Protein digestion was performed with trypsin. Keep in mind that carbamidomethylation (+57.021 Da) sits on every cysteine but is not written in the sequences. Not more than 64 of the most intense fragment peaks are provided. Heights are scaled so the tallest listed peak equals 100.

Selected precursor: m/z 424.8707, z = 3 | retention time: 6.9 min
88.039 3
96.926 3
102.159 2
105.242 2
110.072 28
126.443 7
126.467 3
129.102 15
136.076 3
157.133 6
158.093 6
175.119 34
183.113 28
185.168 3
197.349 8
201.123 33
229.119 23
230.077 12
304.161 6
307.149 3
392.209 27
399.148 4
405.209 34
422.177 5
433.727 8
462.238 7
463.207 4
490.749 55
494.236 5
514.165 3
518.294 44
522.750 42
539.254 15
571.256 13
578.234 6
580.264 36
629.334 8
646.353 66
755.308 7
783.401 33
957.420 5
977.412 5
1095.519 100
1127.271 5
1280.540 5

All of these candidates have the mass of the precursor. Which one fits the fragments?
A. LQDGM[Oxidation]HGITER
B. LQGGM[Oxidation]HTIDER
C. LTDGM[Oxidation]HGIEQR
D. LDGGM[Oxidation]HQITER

Candidate D, LDGGM[Oxidation]HQITER. A count of matched b and y ions gives 6 for A, 3 for B, 2 for C and 12 for D.

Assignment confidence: high
What each peak is: 1095.519 is y10-64; 646.353 is y5; 490.749 is y9-64^2; 518.294 is y4; 522.750 is y9^2; 580.264 is y10^2; 405.209 is y3; 175.119 is y1; 783.401 is y6; 201.123 is a2; 110.072 is imm H; 392.209 is y6^2; 229.119 is b2; 571.256 is y10-18^2; 230.077 is DGG internal; 462.238 is y8-64^2; 755.308 is b7; 304.161 is y2; 158.093 is y1-17; 494.236 is y8^2; 399.148 is GGM[Oxidation]H internal; 88.039 is imm D